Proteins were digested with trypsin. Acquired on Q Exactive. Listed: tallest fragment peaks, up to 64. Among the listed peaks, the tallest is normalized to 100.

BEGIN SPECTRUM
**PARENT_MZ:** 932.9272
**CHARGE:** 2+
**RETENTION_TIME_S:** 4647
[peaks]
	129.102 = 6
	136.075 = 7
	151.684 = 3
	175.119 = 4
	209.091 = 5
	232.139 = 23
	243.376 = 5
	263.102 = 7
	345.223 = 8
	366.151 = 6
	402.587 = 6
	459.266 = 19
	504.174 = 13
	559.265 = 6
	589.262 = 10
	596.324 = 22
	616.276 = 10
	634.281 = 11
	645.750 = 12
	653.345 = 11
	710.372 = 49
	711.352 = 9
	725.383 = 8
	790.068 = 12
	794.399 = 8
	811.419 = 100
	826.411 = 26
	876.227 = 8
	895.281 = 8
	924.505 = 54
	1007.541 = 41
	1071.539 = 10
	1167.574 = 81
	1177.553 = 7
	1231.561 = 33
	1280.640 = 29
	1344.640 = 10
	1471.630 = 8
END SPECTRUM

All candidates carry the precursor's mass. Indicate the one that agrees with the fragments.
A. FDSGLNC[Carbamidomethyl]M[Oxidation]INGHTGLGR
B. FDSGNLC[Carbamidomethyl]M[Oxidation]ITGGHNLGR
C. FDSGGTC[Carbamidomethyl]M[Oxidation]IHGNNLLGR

B

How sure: firm
Peak labels: y1 175.119; y2 232.139; y3 345.223; y4 459.266; y5 596.324; y6 653.345; y7 710.372; y8 811.419; y9 924.505; y10 1071.539; y11 1231.561; y12 1344.640; b2 263.102; b6 634.281; y10-64 1007.541; y12-64 1280.640; b5-17 504.174; int(GGHN) 366.151